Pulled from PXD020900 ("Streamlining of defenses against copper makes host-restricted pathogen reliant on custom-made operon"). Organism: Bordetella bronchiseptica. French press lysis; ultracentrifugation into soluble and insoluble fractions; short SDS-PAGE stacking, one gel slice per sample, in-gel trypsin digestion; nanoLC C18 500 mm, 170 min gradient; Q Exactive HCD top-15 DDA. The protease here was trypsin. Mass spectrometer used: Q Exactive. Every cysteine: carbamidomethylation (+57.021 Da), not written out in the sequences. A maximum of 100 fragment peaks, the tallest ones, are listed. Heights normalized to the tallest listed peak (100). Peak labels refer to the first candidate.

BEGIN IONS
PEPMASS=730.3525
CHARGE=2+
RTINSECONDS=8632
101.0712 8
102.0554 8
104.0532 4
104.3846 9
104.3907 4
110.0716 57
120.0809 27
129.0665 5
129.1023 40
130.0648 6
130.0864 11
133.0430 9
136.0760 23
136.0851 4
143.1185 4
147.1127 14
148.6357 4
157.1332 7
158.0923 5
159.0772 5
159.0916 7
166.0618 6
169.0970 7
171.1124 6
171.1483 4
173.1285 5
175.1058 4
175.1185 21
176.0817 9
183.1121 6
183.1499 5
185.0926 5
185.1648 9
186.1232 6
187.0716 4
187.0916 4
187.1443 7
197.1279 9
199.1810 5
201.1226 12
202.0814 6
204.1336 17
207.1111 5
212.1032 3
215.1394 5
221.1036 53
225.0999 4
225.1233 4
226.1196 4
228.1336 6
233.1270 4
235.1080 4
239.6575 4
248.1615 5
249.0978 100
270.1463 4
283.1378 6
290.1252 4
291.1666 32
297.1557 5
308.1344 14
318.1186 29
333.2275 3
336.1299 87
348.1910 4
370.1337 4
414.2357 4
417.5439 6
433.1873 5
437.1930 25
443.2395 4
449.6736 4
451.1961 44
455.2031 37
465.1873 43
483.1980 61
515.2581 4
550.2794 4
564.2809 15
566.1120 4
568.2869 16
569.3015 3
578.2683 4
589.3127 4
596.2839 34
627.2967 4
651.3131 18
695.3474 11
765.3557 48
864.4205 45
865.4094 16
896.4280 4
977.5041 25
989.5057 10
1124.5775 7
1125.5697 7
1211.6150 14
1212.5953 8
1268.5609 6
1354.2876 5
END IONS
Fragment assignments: y1 +K at 147.11; y2 +G at 204.13; y3 +S at 291.17; y4 +C at 451.20; y5 +L at 564.28; y6 +S at 651.31; y7 +N at 765.36; y8 +V at 864.42; y9 +L at 977.50; y10 +F at 1124.58; y11 +S at 1211.62; b2 +(pyro)-QH at 249.10; b3 +S at 336.13; b4 +F at 483.20; b5 +L at 596.28; b6 +V at 695.35; b8 +NS at 896.43; y1-H2O at 129.10; y1-NH3 at 130.09; y2-H2O at 186.12; y4-H2O at 433.19; b3-H2O at 318.12; b4-H2O at 465.19; b5-H2O at 578.27; a2 at 221.10; a3 at 308.13; a4 at 455.20; a5 at 568.29; internal SL-CO at 173.13; internal SL-H2O at 183.11; internal SL at 201.12; internal NS at 202.08; internal SF-CO at 207.11; internal HS at 225.10; internal SF at 235.11; internal SFL at 348.19; internal LVNS at 414.24; Imm-Q at 101.07; Imm-H at 110.07; Imm-F at 120.08; Imm-C(cam) at 133.04
Peptide candidates:
- (pyro)-QHSFLVNSLCSGK, 99%
Chemical formula: C63H98N18O20S
Calculated mass: 1458.6925 Da
Intensity explained: 72%
Bond coverage: 11 of 12
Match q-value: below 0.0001
Protein: 3-hydroxyisobutyryl-CoA hydrolase (BB2631, A0A0H3LVT2)
Protein positions: 255-267
Protein's organism: Bordetella bronchiseptica